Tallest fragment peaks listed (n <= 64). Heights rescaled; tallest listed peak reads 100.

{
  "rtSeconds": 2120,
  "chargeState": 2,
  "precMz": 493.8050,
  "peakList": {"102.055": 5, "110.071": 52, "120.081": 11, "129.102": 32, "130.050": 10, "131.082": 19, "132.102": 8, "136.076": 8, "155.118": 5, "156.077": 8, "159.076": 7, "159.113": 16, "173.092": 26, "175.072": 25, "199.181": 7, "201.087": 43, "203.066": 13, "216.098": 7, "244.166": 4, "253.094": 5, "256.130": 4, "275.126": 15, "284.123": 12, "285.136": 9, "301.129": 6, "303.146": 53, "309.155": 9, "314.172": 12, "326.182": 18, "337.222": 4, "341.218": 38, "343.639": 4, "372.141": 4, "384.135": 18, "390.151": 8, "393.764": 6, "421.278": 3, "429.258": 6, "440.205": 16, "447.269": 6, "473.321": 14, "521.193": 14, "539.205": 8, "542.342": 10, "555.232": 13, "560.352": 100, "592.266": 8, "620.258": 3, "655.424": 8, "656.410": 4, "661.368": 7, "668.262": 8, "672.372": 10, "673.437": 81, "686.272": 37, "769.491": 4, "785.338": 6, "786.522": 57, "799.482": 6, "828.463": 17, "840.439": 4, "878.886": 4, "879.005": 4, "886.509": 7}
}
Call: AELLSGRKI
How sure: 80%
Close rivals: AELLSGKRL (prob. 20%)
The evidence is split between these peptides.
Neutral mass: 985.595 Da
Fragment assignments under the best match: y5 at 560.352; y6 at 673.437; y7 at 786.522; b2 at 201.087; a2 at 173.092; y4 at 473.321; b3 at 314.172; y5-H2O at 542.342; y1 at 132.102; y6-H2O at 655.424; int. SGRK at 429.258; y7²⁺ at 393.764; imm(E) at 102.055; y7-NH3 at 769.491; y6²⁺ at 337.222; y6-NH3 at 656.410

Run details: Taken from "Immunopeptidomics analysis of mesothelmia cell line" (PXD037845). The sample was obtained from Homo sapiens. There was no protease digestion in this experiment. Recorded on Orbitrap Fusion.